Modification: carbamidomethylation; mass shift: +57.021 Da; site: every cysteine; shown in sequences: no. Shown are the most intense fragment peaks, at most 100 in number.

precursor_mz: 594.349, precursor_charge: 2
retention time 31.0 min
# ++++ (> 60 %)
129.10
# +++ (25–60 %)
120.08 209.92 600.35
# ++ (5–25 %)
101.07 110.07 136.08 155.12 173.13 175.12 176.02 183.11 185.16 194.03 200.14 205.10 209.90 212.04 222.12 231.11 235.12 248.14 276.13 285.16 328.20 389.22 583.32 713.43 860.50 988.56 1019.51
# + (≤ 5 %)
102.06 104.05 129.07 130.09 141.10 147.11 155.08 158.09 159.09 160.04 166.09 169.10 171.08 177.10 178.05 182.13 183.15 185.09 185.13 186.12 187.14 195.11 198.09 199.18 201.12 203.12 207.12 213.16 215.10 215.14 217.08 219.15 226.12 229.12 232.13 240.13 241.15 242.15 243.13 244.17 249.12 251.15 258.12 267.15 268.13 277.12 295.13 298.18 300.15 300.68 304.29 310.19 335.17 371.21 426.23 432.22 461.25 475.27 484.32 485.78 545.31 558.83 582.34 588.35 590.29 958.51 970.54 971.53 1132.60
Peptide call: AKQFLPSLQR
P(correct): 0.99
Chemical formula: C54H90N16O14 | Calculated mass: 1186.6822 Da | Intensity explained: 37% | Measured neutral mass: 1186.683 Da | Order not fixed by the main ion series: P6-Q9
Fragment assignments: 600.35 y5+, 120.08 imm F, 200.14 b2+, 860.50 y7+, 988.56 y8+, 175.12 y1+, 713.43 y6+, 328.20 b3+, 101.07 imm Q, 583.32 y5-NH3+, 389.22 internal-QFL, 183.11 b2-NH3+, 300.68 y5++, 971.53 y8-NH3+, 310.19 b3-H2O+, 485.78 y8-H2O++, 475.27 b4+, 182.13 b2-H2O+, 426.23 internal-PSLQ, 970.54 y8-H2O+, 588.35 b5+, 158.09 y1-NH3+, 582.34 y5-H2O+, 298.18 internal-LPS, 558.83 y9++
Likely co-fragmented peptide: VLTTPHLGASTIEAQSR (3+), giving 213.16 b2+, 461.25 y4+, 590.29 y5+, 1019.51 y10+, 1132.60 y11+

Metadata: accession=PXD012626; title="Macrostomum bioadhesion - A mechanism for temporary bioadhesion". Sample organism: Macrostomum lignano. Sample details: strain: DV1. Proteins were cut into peptides with trypsin. Spectra were acquired by HCD fragmentation; the instrument was Q Exactive.